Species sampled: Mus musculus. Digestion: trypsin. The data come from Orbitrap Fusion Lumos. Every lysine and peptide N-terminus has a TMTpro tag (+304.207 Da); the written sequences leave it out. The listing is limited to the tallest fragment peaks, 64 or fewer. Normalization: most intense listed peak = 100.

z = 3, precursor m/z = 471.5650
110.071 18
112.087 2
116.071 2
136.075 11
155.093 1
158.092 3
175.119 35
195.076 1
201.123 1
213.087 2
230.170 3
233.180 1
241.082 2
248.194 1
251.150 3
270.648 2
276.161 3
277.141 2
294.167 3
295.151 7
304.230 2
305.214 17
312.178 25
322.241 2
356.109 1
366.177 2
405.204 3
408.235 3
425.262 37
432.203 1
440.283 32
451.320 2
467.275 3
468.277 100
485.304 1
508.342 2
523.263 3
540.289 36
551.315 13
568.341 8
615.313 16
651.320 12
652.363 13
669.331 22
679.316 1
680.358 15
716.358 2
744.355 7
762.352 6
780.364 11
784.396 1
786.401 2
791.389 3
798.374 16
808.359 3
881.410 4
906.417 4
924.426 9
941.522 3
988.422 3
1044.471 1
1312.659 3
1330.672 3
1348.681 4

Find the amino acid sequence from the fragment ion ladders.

Neutral precursor mass: 1411.673 Da, from m/z 471.5650 at charge 3+.

y ions in order from the C-terminus, measured from water plus a proton (19.018):
y1 175.119: +156.101 = R
y2 312.178: +137.059 = H
y3 425.262: +113.084 = L/I
y4 540.289: +115.027 = D
y5 669.331: +129.042 = E
y6 798.374: +129.043 = E
Remainder from the last y ion to MH+: 614.31 = tentatively M(+15.99) + Y, after taking off the terminal +304.21, order unknown

For the b series, read from the N-terminus and start from a proton (1.007):
b1 468.277: +467.270 = Y with the terminal +304.21
b2 615.313: +147.036 = M(+15.99)
b3 744.355: +129.042 = E
b5 988.422: +244.067 = tentatively D + E, order unknown
Remainder from the last b ion to MH+ minus water: 406.25 = an unread stretch

Matched peptide: YM[+15.9949]EEDLHR. Calculated mass: 1411.673 Da. Telling L from I takes more than these masses.

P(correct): 0.99
Peak assignments:
ion	m/z
y1	175.119
y2	312.178
y3	425.262
y4	540.289
y4²⁺	270.648
y5	669.331
y6	798.374
b1	468.277
b2	615.313
b3	744.355
b5	988.422
y1-NH3	158.092
y2-H2O	294.167
y2-NH3	295.151
y3-NH3	408.235
y4-NH3	523.263
y5-H2O	651.320
y6-H2O	780.364
y7-CH4SO	881.410
b2-CH4SO	551.315
b3-CH4SO	680.358
b5-CH4SO	924.426
a1	440.283
a3	716.358
int LH	251.150
int DLH	366.177
immonium H	110.071
immonium R-NH3	112.087
immonium Y	136.075
cleaved tag	305.214